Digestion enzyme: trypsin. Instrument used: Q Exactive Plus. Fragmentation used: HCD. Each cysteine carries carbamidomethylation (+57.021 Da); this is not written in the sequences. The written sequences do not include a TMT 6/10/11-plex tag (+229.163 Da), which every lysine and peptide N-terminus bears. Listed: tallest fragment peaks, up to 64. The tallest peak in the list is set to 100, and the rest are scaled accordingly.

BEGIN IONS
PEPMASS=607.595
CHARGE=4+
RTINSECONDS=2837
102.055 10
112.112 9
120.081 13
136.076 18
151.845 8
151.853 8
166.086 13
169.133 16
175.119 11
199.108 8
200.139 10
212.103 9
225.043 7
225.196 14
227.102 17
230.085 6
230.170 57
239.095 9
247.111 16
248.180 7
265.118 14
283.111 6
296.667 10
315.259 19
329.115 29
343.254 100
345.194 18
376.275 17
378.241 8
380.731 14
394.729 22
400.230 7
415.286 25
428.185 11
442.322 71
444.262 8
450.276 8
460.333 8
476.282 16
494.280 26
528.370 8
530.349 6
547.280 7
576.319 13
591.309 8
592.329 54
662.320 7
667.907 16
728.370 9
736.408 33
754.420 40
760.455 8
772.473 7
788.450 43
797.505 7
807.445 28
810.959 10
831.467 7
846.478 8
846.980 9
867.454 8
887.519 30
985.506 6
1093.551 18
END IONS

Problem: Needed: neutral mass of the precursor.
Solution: Neutral mass: 2426.351 Da; formula: (m/z − 1.00728) × 4.

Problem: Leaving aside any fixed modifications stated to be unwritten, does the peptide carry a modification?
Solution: None.

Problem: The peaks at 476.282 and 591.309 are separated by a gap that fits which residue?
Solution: The separation is 115.027, consistent with aspartate (D) at residue mass 115.027.

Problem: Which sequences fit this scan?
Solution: TYLEAIGKPELYDSLTR (very high, 99%)

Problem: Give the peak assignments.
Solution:
* 230.170 = cleaved tag
* 754.420 = y(11)^2
* 736.408 = b(4)
* 807.445 = b(5)
* 494.280 = b(2)
* 1093.551 = y(9)
* 136.076 = Imm-Y
* 667.907 = b(8)^2
* 476.282 = y(4)
* 175.119 = y(1)
* 810.959 = y(12)^2
* 102.055 = Imm-E
* 846.980 = y(13)^2 isotope
* 591.309 = y(5)
* 867.454 = y(7)
* 846.478 = y(13)^2
* 528.370 = internal-IGK
* 547.280 = y(9)^2

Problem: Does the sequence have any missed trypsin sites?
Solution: No site was missed.

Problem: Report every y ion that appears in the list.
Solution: y1, y4, y5, y7, y9, y11, y12 and y13.

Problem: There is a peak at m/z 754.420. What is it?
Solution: At m/z 754.420 the ion is y(11)^2, which denotes the last 11 residues (GKPELYDSLTR), charge 2+.